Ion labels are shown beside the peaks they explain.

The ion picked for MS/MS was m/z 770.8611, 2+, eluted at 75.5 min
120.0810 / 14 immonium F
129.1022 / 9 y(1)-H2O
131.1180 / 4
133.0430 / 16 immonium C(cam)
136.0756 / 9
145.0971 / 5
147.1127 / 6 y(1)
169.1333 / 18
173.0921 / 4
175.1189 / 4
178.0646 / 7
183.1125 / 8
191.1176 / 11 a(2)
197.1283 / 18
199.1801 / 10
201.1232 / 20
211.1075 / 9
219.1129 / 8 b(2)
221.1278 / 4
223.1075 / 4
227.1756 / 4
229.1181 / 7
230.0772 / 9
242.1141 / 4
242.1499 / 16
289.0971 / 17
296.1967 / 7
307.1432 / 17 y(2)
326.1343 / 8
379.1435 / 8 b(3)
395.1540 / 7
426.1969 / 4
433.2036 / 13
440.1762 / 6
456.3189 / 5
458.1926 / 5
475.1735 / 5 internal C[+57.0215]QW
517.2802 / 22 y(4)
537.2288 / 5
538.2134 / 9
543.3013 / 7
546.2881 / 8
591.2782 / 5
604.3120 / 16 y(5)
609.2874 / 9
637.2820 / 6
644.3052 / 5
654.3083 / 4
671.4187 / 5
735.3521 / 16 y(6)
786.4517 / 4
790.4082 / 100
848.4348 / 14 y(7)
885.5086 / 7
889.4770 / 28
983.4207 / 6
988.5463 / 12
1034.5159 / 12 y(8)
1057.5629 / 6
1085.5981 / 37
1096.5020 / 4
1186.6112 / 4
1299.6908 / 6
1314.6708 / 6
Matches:
1. AFC[+57.0215]QWIMSPIC[+57.0215]K [very high, 99%]
Modified residues: carbamidomethylation on C3 and carbamidomethylation on C11
Precursor error: +2.6 ppm
Share of listed intensity explained: 25%
Backbone bonds with an ion: 9 of 11
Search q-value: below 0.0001
Source protein: EF2, translation elongation factor 2 (EF2, D7FZQ6)
Taxon: Ectocarpus siliculosus
Precursor neutral mass: 1539.708 Da

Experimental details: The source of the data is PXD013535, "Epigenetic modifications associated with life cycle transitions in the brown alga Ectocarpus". In terms of species, the sample is from Ectocarpus siliculosus. Proteins were digested with trypsin. For these measurements the instrument was Q Exactive HF-X and fragmentation was done by HCD.